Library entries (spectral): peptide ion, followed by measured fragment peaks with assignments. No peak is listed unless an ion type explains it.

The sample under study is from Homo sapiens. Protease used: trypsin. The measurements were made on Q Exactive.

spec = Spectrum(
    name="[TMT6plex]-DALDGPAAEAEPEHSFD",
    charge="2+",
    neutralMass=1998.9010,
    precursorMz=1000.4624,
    mz=np.array([110.071,201.087,207.112,225.097,230.169,235.107,249.098,267.108,345.196,364.161,388.239,416.232,427.181,505.203,529.316,644.343,701.365,731.291,869.456,940.489,1069.537,1140.569,1269.614]),
    height=np.array([100,9,7,18,34,9,10,10,26,10,8,30,9,10,13,73,41,10,37,15,27,8,16]),
    ion=["immonium H","int. AE","int. SF-CO","int. HS","whole tag","int. SF","int. EH-H2O","int. EH","b1","int. PEH","a2","b2","int. EAEP","y4","b3","b4","b5","y6","b7","b8","b9","b10","b11"]
)
Confidence in the match: secure, 99%

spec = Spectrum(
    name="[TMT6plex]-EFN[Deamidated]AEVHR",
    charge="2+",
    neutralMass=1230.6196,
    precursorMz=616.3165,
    mz=np.array([110.071,112.087,158.092,175.119,230.170,237.134,295.151,312.177,331.217,359.212,394.220,411.245,437.213,478.286,506.280,594.298,611.324,621.306,692.343,726.351,793.390,821.385,873.417,892.458,920.455]),
    height=np.array([100,10,24,92,77,14,26,13,32,42,8,22,8,10,18,13,98,83,25,18,18,50,8,8,11]),
    ion=["immonium H","immonium R-NH3","y1-NH3","y1","whole tag","int. VH","y2-NH3","y2","a1","b1","y3-NH3","y3","y7++","a2","b2","y5-NH3","y5","b3","b4","y6","a5","b5","y7","a6","b6"]
)
Confidence in the match: secure, 99%